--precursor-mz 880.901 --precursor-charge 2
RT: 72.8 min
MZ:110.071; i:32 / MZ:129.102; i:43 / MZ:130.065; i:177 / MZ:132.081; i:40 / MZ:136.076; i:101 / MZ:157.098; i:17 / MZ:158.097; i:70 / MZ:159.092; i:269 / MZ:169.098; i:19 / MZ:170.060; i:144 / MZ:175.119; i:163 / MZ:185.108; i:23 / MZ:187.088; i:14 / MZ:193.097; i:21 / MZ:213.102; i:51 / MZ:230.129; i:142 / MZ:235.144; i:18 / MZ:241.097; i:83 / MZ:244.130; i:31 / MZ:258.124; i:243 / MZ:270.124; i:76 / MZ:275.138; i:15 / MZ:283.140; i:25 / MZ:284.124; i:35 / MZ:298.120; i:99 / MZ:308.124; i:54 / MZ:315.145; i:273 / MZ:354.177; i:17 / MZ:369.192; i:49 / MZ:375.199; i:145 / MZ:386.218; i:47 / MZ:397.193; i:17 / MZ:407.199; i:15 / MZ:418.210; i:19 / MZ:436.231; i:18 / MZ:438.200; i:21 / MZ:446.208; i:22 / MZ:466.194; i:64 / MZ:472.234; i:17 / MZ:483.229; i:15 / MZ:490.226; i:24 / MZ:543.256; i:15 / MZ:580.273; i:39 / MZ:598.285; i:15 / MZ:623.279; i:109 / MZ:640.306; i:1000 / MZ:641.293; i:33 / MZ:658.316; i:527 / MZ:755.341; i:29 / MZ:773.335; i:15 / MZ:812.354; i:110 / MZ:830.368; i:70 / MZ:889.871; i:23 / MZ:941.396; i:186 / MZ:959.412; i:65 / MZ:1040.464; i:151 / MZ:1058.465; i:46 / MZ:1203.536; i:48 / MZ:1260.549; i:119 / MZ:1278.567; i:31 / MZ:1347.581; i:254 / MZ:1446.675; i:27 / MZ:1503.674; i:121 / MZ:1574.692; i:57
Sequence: none found
Neutral mass: 1759.787 Da

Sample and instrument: Source organism: Haloferax volcanii. The study maps the protein-protein interaction network of archaeal translation initiation factors and RNA polymerase subunits in Haloferax volcanii. N-terminally His6-tagged baits were overproduced in deletion or wild-type strains, affinity isolated under high salt, and co-isolated proteins identified by LC-MS/MS, with DHFR-overproducing and empty-vector strains as negative controls, in three biological replicates. Sample details: material: cytoplasmic extract, nickel affinity eluate; extract: His6-tag co-affinity isolation, tryptic digest. The digesting enzyme was trypsin. Fragmentation was carried out by HCD, with LTQ Orbitrap Velos as the instrument.